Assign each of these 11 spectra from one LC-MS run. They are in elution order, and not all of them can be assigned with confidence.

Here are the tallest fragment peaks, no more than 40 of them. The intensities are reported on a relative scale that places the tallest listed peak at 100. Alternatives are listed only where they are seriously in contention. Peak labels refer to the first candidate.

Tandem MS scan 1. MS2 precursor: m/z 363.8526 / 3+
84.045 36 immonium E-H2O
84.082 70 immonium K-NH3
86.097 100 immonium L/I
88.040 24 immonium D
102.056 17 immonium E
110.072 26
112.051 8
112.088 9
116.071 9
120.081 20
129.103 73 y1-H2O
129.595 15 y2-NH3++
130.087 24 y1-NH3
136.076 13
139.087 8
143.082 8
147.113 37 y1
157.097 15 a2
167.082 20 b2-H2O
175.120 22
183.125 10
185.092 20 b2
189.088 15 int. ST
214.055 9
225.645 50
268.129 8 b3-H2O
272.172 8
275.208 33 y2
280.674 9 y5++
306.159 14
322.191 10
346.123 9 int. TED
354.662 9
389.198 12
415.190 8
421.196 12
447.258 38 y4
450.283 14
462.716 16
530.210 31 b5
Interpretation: PSTEDLGDKK
Estimated probability: 0.99
Other possibilities: n/a
Modified residues: none; Protein match: Small ubiquitin-related modifier 1 (SUMO1, P63165); Protein's organism: Homo sapiens; Precursor neutral mass: 1088.536 Da

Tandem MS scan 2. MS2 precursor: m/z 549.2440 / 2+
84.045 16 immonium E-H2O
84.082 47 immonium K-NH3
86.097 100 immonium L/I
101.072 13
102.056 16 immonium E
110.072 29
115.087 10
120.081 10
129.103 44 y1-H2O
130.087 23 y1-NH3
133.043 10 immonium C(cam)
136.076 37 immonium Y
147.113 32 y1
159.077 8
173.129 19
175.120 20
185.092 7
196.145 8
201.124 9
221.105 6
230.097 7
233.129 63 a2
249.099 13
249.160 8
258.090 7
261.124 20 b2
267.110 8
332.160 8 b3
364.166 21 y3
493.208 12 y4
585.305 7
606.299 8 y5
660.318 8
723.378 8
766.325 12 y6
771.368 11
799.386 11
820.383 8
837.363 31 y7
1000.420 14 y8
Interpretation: PYAC(cam)LEC(cam)GK
Estimated probability: 0.99
Other possibilities: n/a
Modified residues: carbamidomethylation on C4 and carbamidomethylation on C7; Protein match: Zinc finger protein 787 (ZNF787, Q6DD87); Protein's organism: Homo sapiens; Precursor neutral mass: 1096.473 Da

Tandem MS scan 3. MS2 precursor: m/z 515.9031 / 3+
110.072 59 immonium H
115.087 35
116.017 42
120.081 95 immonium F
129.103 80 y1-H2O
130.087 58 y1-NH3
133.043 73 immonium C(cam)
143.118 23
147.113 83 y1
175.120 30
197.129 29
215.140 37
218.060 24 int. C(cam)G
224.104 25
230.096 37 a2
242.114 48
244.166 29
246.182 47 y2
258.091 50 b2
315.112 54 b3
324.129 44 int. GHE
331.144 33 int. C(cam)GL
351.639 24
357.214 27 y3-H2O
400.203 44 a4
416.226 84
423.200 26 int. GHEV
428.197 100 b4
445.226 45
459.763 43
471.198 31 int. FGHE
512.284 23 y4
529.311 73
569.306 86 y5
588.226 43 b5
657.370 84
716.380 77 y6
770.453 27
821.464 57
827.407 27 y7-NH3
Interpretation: PC(cam)GLC(cam)NQFGHEVK
Estimated probability: 0.99
Other possibilities: n/a
Modified residues: carbamidomethylation on C2 and carbamidomethylation on C5; Protein match: 5'-3' exoribonuclease 2 (XRN2, Q9H0D6); Protein's organism: Homo sapiens; Precursor neutral mass: 1544.687 Da

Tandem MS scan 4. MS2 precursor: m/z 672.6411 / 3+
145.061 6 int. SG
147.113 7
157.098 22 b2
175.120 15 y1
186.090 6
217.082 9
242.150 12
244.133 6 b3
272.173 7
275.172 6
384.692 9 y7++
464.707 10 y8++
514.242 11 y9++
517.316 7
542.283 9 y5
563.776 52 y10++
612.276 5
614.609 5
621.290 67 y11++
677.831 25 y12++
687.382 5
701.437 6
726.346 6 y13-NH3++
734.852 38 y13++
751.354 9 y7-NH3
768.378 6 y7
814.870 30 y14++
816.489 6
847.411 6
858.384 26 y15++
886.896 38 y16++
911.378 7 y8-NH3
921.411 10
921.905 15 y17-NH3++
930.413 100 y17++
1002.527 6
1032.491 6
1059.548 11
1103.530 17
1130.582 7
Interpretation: GVSGSC(cam)NIDVVC(cam)PEGD(-h2o)GRR
Estimated probability: 0.80
Other possibilities: n/a
Precursor neutral mass: 2014.901 Da

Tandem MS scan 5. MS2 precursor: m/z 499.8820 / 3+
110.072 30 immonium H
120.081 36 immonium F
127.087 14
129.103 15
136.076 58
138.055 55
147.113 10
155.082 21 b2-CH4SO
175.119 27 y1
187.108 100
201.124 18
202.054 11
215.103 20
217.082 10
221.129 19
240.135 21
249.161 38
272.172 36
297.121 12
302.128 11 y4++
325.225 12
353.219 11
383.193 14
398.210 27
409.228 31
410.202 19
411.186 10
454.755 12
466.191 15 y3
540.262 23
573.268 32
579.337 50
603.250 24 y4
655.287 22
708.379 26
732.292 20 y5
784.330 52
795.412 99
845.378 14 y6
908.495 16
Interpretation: AM(ox)ADTFLEHMC(cam)R
Estimated probability: 0.90
Other possibilities: n/a
Modified residues: oxidation on M2 and carbamidomethylation on C11; Protein match: Pyruvate kinase PKM (PKM, P14618); Protein's organism: Homo sapiens; Precursor neutral mass: 1496.624 Da

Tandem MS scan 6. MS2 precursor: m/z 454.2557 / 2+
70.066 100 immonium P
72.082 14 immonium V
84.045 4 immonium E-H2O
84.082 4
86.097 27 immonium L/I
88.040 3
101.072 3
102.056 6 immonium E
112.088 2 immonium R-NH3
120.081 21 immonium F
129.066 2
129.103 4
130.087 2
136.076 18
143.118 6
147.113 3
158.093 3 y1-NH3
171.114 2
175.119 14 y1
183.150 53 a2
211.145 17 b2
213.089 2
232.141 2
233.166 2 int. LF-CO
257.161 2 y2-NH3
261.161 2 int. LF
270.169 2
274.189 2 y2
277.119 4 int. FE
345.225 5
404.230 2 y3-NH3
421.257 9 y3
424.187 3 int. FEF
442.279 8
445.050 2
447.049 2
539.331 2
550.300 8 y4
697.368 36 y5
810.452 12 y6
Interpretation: PLFEFVR
Estimated probability: 0.99
Other possibilities: n/a
Modified residues: none; Protein match: Elongator complex protein 6 (ELP6, Q0PNE2); Protein's organism: Homo sapiens; Precursor neutral mass: 906.497 Da

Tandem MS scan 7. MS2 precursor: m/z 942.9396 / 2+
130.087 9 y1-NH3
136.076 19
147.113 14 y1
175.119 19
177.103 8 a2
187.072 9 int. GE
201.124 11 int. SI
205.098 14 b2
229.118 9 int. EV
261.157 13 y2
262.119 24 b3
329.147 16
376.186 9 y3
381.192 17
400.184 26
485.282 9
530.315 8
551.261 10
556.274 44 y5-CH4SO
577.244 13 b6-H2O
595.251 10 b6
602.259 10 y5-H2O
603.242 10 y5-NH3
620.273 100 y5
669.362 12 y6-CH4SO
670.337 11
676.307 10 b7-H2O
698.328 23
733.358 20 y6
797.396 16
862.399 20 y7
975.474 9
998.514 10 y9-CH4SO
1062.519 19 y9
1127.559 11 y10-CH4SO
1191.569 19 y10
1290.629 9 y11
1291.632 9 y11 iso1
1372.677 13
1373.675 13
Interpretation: FGGFGEVESIELPM(ox)DNK
Estimated probability: 0.98
Other possibilities: n/a
Modified residues: oxidation on M14; Protein match: Heterogeneous nuclear ribonucleoprotein D0 (HNRNPD, Q14103); Protein's organism: Homo sapiens; Precursor neutral mass: 1883.865 Da

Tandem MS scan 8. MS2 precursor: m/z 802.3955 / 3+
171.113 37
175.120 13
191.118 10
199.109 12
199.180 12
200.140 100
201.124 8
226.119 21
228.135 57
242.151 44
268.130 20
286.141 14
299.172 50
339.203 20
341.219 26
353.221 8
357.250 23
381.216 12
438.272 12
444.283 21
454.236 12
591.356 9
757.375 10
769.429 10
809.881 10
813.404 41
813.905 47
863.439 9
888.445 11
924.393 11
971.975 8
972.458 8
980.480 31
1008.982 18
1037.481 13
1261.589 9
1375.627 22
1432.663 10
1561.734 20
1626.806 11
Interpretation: unassigned
Precursor neutral mass: 2404.165 Da

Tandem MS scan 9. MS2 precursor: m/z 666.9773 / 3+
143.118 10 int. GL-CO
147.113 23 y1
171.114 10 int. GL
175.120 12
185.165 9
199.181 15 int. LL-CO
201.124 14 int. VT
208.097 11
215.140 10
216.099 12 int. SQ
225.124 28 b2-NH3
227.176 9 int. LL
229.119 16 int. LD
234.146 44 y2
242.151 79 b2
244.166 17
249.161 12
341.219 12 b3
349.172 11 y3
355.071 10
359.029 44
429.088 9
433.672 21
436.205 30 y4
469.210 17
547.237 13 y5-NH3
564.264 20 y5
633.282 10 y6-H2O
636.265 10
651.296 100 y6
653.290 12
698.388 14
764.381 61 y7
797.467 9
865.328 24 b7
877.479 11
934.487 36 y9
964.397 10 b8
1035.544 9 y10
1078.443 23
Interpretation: LQVELDNVTGLLSQSDSK, carrying an iron(III) ion in place of three protons (+52.911 Da) at an undetermined site
Estimated probability: 0.90
Other possibilities: n/a
Protein match: Myosin-9 (MYH9, P35579); Protein's organism: Homo sapiens; Precursor neutral mass: 1997.910 Da

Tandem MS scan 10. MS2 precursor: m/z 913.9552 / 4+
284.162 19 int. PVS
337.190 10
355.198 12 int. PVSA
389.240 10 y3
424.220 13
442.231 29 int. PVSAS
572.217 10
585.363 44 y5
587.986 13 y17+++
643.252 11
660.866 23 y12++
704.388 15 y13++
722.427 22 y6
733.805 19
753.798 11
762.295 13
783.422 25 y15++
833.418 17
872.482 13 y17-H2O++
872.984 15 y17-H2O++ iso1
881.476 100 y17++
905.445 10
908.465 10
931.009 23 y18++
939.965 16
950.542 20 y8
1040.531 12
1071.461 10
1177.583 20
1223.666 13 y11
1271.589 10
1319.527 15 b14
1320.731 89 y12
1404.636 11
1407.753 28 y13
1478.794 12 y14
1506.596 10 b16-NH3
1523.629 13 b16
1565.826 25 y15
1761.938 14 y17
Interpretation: GAGFNQNN(deam)GAGSENFGLGVVPVSASPSSVEVHPVLEK
Estimated probability: 0.45
Other possibilities: GAGFN(deam)QNNGAGSENFGLGVVPVSASPSSVEVHPVLEK - 0.10; GAGFNQN(deam)NGAGSENFGLGVVPVSASPSSVEVHPVLEK - 0.10; GAGFNQNNGAGSEN(deam)FGLGVVPVSASPSSVEVHPVLEK - 0.10
Precursor neutral mass: 3651.792 Da

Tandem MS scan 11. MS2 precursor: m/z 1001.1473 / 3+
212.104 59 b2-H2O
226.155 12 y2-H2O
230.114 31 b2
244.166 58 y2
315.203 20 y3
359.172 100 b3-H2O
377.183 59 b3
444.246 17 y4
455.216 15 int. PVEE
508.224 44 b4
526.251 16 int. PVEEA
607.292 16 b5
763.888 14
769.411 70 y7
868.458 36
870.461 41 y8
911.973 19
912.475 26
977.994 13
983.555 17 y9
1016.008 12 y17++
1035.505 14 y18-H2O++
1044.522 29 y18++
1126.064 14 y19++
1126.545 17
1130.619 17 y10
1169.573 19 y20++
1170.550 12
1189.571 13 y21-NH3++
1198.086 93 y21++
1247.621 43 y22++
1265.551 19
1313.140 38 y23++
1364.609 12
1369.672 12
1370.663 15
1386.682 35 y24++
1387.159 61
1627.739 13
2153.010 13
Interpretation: (cam)-ATFMVGSYGPRPEEYEFLTPVEEAPK
Estimated probability: 0.75
Other possibilities: n/a
Precursor neutral mass: 3000.420 Da

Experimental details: Sample organism: Homo sapiens. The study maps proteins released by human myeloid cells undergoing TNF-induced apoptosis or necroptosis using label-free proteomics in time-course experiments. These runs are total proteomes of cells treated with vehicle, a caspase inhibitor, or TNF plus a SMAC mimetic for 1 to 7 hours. Sample details: time: 7 h; method: label-free. Proteins were cut into peptides with trypsin. The experiment used HCD for fragmentation.